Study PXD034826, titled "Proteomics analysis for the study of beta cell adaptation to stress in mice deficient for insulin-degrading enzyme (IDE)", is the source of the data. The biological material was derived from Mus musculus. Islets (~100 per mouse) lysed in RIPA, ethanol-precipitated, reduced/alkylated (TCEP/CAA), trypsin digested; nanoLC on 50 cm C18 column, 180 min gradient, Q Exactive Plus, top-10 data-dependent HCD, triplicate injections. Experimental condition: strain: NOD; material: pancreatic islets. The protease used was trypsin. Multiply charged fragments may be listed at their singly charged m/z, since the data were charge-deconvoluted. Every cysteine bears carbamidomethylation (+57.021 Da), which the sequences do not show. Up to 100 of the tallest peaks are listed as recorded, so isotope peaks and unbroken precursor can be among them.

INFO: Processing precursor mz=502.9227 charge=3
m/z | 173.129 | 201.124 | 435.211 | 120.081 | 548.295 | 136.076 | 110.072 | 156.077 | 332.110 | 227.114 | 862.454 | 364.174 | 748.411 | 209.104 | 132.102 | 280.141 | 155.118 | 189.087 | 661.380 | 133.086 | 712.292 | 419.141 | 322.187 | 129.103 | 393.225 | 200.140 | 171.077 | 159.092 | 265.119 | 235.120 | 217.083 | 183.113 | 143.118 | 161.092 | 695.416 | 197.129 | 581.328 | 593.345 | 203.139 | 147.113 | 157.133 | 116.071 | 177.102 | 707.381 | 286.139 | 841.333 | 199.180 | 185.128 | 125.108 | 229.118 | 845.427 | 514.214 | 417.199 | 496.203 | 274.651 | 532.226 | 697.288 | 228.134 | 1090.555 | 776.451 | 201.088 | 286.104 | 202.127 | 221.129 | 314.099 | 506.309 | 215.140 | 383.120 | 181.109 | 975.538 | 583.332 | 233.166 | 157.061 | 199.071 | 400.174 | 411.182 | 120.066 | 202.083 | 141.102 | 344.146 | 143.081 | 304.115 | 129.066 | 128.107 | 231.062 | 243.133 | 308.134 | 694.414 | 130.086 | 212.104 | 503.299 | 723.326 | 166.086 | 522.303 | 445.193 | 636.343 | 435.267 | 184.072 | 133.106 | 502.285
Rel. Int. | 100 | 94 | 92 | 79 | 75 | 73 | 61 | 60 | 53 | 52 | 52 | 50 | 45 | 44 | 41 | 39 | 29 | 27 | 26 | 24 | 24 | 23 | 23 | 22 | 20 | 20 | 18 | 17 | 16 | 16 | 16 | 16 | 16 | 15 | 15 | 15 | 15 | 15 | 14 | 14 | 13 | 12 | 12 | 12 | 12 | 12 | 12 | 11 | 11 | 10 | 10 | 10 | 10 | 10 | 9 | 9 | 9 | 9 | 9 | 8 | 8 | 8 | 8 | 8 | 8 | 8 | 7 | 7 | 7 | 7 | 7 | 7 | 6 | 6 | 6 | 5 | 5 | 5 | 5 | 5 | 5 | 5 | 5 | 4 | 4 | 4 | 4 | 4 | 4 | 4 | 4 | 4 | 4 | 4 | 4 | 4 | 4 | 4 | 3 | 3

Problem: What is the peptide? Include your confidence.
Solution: LSTDDLNSLIAHAH
Probability correct: 99%

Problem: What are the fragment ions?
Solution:
  156.077 y1
  227.114 y2
  364.174 y3
  435.211 y4
  548.295 y5
  274.651 y5^2
  661.380 y6
  748.411 y7
  862.454 y8
  975.538 y9
  201.124 b2
  417.199 b4
  532.226 b5
  209.104 y2-H2O
  845.427 y8-NH3
  183.113 b2-H2O
  514.214 b5-H2O
  173.129 a2
  157.133 internal-IA-CO
  161.092 internal-ST-CO
  171.077 internal-ST-H2O
  184.072 internal-NS-H2O
  185.128 internal-IA
  189.087 internal-ST
  199.071 internal-TD-H2O
  200.140 internal-LN-CO
  202.083 internal-NS
  217.083 internal-TD
  228.134 internal-LN
  229.118 internal-DL
  231.062 internal-DD
  280.141 internal-AHA
  286.104 internal-STD-H2O
  304.115 internal-STD
  314.099 internal-TDD-H2O
  322.187 internal-IAH
  332.110 internal-TDD
  344.146 internal-DDL
  393.225 internal-IAHA
  419.141 internal-STDD
  445.193 internal-TDDL
  110.072 immonium H
  202.127 b2 13C

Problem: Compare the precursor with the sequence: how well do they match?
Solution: The m/z calculates to 502.9231, so the error is -0.8 ppm.